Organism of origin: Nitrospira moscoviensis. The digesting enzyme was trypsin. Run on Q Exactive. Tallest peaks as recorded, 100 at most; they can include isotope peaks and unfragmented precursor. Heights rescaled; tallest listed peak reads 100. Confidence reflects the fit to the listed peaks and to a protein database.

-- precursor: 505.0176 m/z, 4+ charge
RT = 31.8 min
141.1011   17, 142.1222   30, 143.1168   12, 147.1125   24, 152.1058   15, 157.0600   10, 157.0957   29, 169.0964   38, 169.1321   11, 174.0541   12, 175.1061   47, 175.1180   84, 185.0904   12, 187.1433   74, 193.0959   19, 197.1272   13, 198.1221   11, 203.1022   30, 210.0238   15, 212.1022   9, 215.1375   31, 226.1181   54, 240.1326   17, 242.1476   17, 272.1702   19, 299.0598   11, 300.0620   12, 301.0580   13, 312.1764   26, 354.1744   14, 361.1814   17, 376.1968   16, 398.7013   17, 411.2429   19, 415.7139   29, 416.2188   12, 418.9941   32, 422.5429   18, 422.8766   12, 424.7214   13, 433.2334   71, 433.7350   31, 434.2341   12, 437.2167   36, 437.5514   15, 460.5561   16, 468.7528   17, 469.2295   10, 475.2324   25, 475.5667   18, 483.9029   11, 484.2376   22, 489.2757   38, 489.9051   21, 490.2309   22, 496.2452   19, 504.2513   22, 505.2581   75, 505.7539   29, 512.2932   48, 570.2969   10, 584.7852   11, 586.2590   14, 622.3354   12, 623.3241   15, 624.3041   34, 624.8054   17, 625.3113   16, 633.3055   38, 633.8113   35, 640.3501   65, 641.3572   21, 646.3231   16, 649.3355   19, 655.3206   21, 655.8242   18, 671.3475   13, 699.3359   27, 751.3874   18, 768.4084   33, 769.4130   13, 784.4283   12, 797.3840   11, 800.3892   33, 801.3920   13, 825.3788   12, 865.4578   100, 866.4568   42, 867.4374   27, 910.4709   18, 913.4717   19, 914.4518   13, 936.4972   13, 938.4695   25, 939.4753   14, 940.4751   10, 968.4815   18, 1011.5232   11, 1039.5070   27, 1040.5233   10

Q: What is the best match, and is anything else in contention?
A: LTLNRGEEPAAPQQTVHR [99%]

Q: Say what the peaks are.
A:
- y1, 175.12
- y2, 312.18
- y3, 411.24
- y4, 512.29
- y5, 640.35
- y6, 768.41
- y7, 865.46
- y7(2+), 433.23
- y8, 936.50
- y8(2+), 468.75
- b2, 215.14
- b7, 784.43
- b8, 913.47
- y5-18, 622.34
- y5-17, 623.32
- y6-17, 751.39
- y6-17(2+), 376.20
- y7-17(2+), 424.72
- b2-18, 197.13
- a2, 187.14
- internal PAA, 240.13
- internal PQQ, 354.17
- y7(2+)+i, 433.74
- y7(2+)+2i, 434.23
- y5+i, 641.36
- y6+i, 769.41
- y7+i, 866.46

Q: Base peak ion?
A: For m/z 865.4578, the assignment is y7: the last 7 residues (PQQTVHR), charge 1+.

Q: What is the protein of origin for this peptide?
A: Protein translocase subunit SecA (secA, A0A0K2G7Q5), residues 865 to 882.

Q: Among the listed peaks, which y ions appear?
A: y1, y2, y3, y4, y5, y6, y7 and y8.

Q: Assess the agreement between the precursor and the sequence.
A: The error is -4.4 ppm, given a calculated m/z of 505.0198.